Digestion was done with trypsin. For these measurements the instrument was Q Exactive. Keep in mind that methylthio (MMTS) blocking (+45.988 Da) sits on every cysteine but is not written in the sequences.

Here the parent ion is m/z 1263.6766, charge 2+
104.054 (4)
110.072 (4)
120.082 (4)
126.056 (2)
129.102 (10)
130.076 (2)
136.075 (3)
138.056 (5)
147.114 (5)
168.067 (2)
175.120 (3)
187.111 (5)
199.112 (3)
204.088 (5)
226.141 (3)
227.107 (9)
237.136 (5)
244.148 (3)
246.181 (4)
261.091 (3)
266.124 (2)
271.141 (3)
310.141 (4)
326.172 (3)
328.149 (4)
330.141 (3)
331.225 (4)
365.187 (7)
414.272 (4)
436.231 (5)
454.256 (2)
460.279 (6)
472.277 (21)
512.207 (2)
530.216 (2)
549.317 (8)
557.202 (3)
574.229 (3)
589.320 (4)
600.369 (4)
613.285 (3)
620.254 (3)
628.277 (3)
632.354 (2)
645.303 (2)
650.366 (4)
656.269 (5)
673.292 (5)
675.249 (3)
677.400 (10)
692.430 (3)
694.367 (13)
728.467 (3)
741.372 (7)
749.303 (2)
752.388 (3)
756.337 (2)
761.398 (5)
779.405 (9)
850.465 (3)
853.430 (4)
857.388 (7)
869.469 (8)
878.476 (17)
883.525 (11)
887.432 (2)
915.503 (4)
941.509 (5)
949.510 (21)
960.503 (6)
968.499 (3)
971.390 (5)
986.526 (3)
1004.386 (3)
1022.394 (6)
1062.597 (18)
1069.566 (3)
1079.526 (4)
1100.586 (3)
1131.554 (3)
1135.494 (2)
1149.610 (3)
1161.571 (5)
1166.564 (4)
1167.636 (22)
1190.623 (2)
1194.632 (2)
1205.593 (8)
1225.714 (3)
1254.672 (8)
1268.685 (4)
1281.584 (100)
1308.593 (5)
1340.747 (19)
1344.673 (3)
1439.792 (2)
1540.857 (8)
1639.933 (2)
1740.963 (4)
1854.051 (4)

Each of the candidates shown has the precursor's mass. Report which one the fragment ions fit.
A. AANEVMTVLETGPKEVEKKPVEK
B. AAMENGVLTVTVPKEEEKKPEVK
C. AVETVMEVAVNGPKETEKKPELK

AAMENGVLTVTVPKEEEKKPEVK, option B. How many b and y ions does each candidate match? 5 for A, 16 for B and 3 for C.

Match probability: 99%
Annotated peaks: 104.054 imm. M; 129.102 y1-H2O; 147.114 y1; 246.181 y2; 271.141 int NGV; 326.172 int PEV; 472.277 y4; 557.202 b6-NH3; 574.229 b6; 600.369 y5; 613.285 int PKEEE; 645.303 a7; 656.269 b7-NH3; 673.292 b7; 728.467 y6; 741.372 int PKEEEK; 887.432 b9; 968.499 b10-H2O; 1062.597 y19(2+); 1190.623 b22(2+); 1254.672 prec-H2O(2+); 1340.747 y11; 1439.792 y12; 1540.857 y13; 1639.933 y14; 1740.963 y15; 1854.051 y16